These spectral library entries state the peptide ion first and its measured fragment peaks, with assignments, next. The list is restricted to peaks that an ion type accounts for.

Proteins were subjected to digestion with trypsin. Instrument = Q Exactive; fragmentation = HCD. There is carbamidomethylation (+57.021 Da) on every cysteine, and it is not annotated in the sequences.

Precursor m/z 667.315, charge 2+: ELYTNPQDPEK
101.0711 3 imm Q
102.0553 6 a1
129.1023 28 y1-H2O
130.0862 9 y1-NH3
136.0756 100 imm Y
147.1126 19 y1
198.0873 2 internal TN-H2O
199.1076 3 internal PE-CO
215.1388 56 a2
216.0977 7 internal TN
225.1232 8 b2-H2O
226.1184 5 internal PQ
227.1023 7 internal PE
237.1230 8 internal YT-CO
243.1337 22 b2
244.0921 3 internal QD
247.1071 7 internal YT-H2O
258.1446 3 y2-H2O
265.1180 8 internal YT
276.1547 4 y2
341.1452 26 internal PQD
355.1962 3 y3-H2O
357.1764 3 y6^2
373.2076 47 y3
388.1866 5 b3-H2O
455.1885 4 internal NPQD
488.2342 10 y4
567.2405 3 internal PQDPE
695.3353 2 y6-H2O
713.3451 43 y6
827.3888 10 y7
928.4361 11 y8
1091.4994 6 y9
Certainty: 0.90

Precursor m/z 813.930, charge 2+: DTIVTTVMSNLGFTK
120.0809 63 imm F
129.1023 32 y1-H2O
130.0864 7 y1-NH3
147.1126 18 y1
173.1284 14 internal VT-CO
183.1127 6 internal VT-H2O
185.1648 17 internal IV-CO
187.1439 14 internal TI-CO
189.0867 6 a2
197.1286 11 internal TI-H2O
199.0712 18 b2-H2O
200.1392 12 internal NL-CO
201.1231 28 internal VT
213.1596 12 internal IV
215.1389 17 internal TI
217.0818 42 b2
228.1341 6 internal NL
230.1499 5 y2-H2O
248.1603 25 y2
302.1706 11 a3
312.1550 100 b3-H2O
330.1655 69 b3
429.2345 19 b4
452.2500 29 y4
565.3351 15 y5
679.3765 14 y6
748.3936 5 y7-H2O
766.4069 27 y7
897.4498 35 y8
996.5249 20 y9
1097.5629 17 y10
1198.6139 25 y11
1199.6166 34 y11 13C
Certainty: 0.90

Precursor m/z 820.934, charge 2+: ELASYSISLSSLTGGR
131.0816 8 internal AS-CO
136.0756 48 imm Y
141.0657 11 internal AS-H2O
158.0925 7 y1-NH3
159.0763 10 internal AS
173.1283 17 internal SI-CO
175.1186 15 y1
183.1127 10 internal SI-H2O
201.1231 22 internal SI
215.1388 65 a2
223.1073 9 internal SY-CO
225.1232 13 b2-H2O
243.1337 40 b2
251.1028 7 internal SY
254.1495 23 internal LAS-H2O
272.1605 7 internal LAS
289.1615 13 y3
296.1596 11 b3-H2O
314.1706 10 b3
383.1915 24 b4-H2O
390.2090 15 y4
503.2954 7 y5
590.3245 22 y6
633.2837 8 b6-H2O
677.3568 48 y7
790.4406 24 y8
877.4730 100 y9
990.5566 38 y10
1077.5919 72 y11
1240.6504 31 y12
1327.6841 24 y13
1398.7200 19 y14
Certainty: 0.99

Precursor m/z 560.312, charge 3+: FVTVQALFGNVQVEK
120.0809 100 imm F
129.1023 20 y1-H2O
130.0863 6 y1-NH3
147.1127 13 y1
172.0713 4 internal GN
173.1284 9 internal VT-CO
183.1125 5 internal VT-H2O
200.1033 4 internal QA
200.1397 3 internal VQ-CO
201.1232 15 internal VT
211.1075 5 internal VE-H2O
219.1490 20 a2
228.1342 9 internal VQ
229.1186 3 internal VE
233.1647 8 internal LF-CO
247.1438 9 b2
258.1448 5 y2-H2O
261.1595 3 internal LF
271.1396 6 internal GNV
276.1558 4 y2
299.1722 3 internal VQA
313.1877 3 internal QAL
319.1401 5 internal FGN
329.1814 5 internal TVQ
330.1812 11 b3-H2O
348.1913 9 b3
375.2232 9 y3
400.2172 6 internal TVQA
429.2487 7 b4-H2O
486.2563 4 y4-NH3
503.2813 7 y4
575.3191 3 b5
602.3515 4 y5
646.3560 6 b6
716.3936 5 y6
756.3882 3 y7-NH3
773.4141 19 y7
920.4832 17 y8
Certainty: 0.99

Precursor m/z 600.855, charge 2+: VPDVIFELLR
84.0449 6 imm E-H2O
86.0969 77 imm L/I
102.0552 2 imm E
120.0809 38 imm F
158.0925 3 y1-NH3
169.1334 18 a2
175.1189 32 y1
185.0921 19 internal PD-CO
187.1073 3 internal DV-CO
197.1284 13 b2
213.0869 100 internal PD
215.1026 2 internal DV
233.1646 3 internal IF-CO
261.1596 3 internal IF
284.1601 7 a3
288.2025 6 y2
312.1551 87 b3
339.1992 2 y5^2
383.2284 9 a4
390.2018 3 internal IFE
401.2869 16 y3
411.2222 6 b4
425.2401 10 internal PDVI
530.3289 14 y4
551.3184 23 y9^2
677.3972 65 y5
790.4811 46 y6
889.5502 24 y7
1004.5774 37 y8
1101.6320 9 y9
Certainty: 0.99